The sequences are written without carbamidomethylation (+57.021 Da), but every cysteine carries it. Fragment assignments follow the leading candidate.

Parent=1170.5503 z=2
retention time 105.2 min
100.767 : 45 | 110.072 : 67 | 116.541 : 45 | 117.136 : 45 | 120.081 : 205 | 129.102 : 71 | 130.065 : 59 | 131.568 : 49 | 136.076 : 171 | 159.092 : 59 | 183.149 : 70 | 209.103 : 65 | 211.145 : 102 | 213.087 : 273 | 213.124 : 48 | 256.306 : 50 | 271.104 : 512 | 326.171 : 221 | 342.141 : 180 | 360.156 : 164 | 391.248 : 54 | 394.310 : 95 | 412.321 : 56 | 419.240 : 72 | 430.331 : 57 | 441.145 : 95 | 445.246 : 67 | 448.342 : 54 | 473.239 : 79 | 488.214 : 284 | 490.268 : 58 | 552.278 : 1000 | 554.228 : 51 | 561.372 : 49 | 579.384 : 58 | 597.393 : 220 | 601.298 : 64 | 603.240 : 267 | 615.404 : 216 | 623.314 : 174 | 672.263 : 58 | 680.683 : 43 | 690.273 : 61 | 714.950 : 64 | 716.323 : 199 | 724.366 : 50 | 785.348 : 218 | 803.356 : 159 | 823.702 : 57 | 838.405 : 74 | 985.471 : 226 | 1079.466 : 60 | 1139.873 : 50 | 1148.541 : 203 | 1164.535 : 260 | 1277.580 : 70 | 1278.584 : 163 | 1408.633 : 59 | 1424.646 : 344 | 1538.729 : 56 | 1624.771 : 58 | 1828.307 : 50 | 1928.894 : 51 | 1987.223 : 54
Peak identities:
  271.10 y2
  342.14 y3
  552.28 y5
  623.31 y6
  724.37 y7
  838.41 y8
  985.47 y9
  1148.54 y10
  1277.58 y11
  1424.65 y12
  1624.77 y14
  211.15 b2
  326.17 b3
  473.24 b4
  601.30 b5
  716.32 b6
  803.36 b7
  785.35 b7-H2O
  183.15 a2
  445.25 a4
  209.10 internal AH
  213.09 internal PD
  360.16 internal PDF
  419.24 internal PLAH
  488.21 internal PDFQ
  554.23 internal EYFN
  603.24 internal PDFQD
  690.27 internal PDFQDS
  110.07 immonium H
  120.08 immonium F
  136.08 immonium Y
Putative peptide: LPDFQDSIFEYFNTAPLAHD, probability 99%
PTMs: none
Calculated mass: 2339.0746 Da
Explained intensity: 70%
Neutral mass: 2339.086 Da

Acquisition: Sample organism: Homo sapiens. The sample: material: kidney tissue; method: LC-MS/MS, Q Exactive HF. These are HCD spectra.